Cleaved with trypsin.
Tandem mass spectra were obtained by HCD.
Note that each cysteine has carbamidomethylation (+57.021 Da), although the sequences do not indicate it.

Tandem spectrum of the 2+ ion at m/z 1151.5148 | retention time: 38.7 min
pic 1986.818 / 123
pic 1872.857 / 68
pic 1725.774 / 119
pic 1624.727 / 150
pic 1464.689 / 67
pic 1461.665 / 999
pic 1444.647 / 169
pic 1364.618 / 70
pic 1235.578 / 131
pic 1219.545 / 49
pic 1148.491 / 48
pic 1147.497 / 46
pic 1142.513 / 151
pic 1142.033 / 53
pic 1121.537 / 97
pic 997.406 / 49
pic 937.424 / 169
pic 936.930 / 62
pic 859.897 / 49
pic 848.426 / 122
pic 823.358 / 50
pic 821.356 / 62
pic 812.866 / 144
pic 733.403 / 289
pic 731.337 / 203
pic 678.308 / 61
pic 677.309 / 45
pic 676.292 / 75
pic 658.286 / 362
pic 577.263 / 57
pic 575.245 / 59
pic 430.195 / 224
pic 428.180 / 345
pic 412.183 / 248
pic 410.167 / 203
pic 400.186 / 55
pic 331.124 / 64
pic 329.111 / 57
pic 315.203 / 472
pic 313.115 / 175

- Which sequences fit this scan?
  1. (ac)-SNSVFTYPENGTDDFRDPAK - 99%

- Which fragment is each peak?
  y3 315.203, y6 733.403, y7 848.426, y10 1121.537, y11 1235.578, y12 1364.618, y13 1461.665, y13(2+) 731.337, y14 1624.727, y14(2+) 812.866, y15 1725.774, y16 1872.857, y16(2+) 936.930, b3 331.124, b4 430.195, b5 577.263, b6 678.308, y13-NH3 1444.647, b3-H2O 313.115, b4-H2O 412.183, b7-H2O 823.358, prec-H2O(2+) 1142.513

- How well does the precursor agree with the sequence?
  The calculated m/z equals 1151.5166; accordingly, the error equals -1.5 ppm.

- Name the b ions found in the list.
  b3, b4, b5 and b6.

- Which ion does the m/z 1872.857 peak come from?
  That peak, m/z 1872.857, is y16: the last 16 residues (FTYPENGTDDFRDPAK), charge 1+.

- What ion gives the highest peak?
  Ion: y13. m/z: 1461.665. Corresponds to the last 13 residues (PENGTDDFRDPAK), charge 1+.